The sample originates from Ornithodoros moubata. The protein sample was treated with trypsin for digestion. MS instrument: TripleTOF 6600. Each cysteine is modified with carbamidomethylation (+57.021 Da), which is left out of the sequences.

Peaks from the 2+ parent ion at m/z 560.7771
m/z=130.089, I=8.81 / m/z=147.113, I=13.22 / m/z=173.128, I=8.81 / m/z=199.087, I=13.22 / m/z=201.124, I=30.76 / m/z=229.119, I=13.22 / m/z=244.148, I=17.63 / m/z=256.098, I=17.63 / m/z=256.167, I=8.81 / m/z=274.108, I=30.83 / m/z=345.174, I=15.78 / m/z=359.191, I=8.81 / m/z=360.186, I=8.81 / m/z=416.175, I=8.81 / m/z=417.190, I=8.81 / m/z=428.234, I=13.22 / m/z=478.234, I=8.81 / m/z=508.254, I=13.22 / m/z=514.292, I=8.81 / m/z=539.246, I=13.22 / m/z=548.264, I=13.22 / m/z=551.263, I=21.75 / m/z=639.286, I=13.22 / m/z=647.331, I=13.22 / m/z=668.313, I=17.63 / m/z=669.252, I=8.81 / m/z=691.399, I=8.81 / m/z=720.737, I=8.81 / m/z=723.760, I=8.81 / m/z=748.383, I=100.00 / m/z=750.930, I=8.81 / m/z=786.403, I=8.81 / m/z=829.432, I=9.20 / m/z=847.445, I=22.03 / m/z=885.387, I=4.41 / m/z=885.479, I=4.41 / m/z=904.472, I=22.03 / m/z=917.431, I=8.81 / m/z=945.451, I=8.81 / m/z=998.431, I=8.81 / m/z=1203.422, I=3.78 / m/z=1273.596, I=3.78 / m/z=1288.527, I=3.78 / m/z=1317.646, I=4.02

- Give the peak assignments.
  y1 +K	147.113
y5	548.264
y6 +V	647.331
y7 +T	748.383
y8 +V	847.445
y9 +G	904.472
b3 +[+42.0106]-SSG	274.108
y1-NH3	130.089
y2-NH3	201.124
y8-H2O	829.432
b9-H2O	885.387
int(SGVT)	345.174

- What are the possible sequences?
    [+42.0106]-SSGVTVSNEAK	near certain

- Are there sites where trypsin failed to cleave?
  It has none.

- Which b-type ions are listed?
  b3.

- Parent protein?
  Cofilin (A0A1Z5KXA0), residues 2 to 12.